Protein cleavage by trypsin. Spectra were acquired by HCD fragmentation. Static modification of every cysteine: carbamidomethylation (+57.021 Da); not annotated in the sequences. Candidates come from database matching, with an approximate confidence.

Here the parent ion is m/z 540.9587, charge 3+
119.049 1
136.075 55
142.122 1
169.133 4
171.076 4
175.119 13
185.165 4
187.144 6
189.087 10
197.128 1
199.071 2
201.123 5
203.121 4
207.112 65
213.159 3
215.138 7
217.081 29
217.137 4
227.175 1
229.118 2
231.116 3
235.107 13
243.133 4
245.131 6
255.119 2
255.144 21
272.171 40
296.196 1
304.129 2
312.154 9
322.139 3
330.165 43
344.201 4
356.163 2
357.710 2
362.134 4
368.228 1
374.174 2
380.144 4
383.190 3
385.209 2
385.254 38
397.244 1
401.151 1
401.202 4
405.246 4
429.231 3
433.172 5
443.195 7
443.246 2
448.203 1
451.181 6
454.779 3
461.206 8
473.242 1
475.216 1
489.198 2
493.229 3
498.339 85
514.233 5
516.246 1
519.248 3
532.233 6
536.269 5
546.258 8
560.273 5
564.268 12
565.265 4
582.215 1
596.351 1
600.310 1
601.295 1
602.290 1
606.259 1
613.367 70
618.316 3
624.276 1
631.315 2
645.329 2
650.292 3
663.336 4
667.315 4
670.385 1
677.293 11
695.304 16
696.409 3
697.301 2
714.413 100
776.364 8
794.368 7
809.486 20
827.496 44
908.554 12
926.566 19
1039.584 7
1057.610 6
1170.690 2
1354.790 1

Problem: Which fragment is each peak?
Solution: y1 +R 175.119, y2 +P 272.171, y3 +L 385.254, y4 +L 498.339, y5 +D 613.367, y6 +T 714.413, y6^2 357.710, y7 +L 827.496, y8 +V 926.566, y9 +M 1057.610, y10 +L 1170.690, b2 +AY 235.107, b3 +S 322.139, b4 +E 451.181, b5 +L 564.268, b6 +M 695.304, b7 +V 794.368, y2-NH3 255.144, y3-NH3 368.228, y6-H2O 696.409, y7-H2O 809.486, y7-H2O^2 405.246, y8-H2O 908.554, y8-H2O^2 454.779, b3-H2O 304.129, b4-H2O 433.172, b5-H2O 546.258, b6-H2O 677.293, b7-H2O 776.364, a2 207.112, a5 536.269, a6 667.315, VL-CO internal 185.165, LT-CO internal 187.144, SE-CO internal 189.087, LT-H2O internal 197.128, SE-H2O internal 199.071, DL-CO internal 201.123, MV-CO internal 203.121, VL internal 213.159, LT internal 215.138, SE internal 217.081, LM-CO internal 217.137, LL internal 227.175, DL internal 229.118, MV internal 231.116, EL internal 243.133, LM internal 245.131, SEL-H2O internal 312.154, SEL internal 330.165, LMV internal 344.201, ELM-H2O internal 356.163, YSE-H2O internal 362.134, ELM internal 374.174, YSE internal 380.144, VLTD internal 429.231, LTDL internal 443.246, SELM internal 461.206, ELMV internal 473.242, YSEL internal 493.229, imm Y 136.075

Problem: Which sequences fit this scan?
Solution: {"AYSELMVLTDLLPR": 0.99}

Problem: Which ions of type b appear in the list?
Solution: b2, b3, b4, b5, b6 and b7.

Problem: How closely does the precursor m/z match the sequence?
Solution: The mass error is -3.1 ppm, as the calculated m/z is 540.9604.

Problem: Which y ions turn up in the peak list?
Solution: y1, y2, y3, y4, y5, y6, y7, y8, y9 and y10.

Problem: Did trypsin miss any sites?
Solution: The peptide contains none.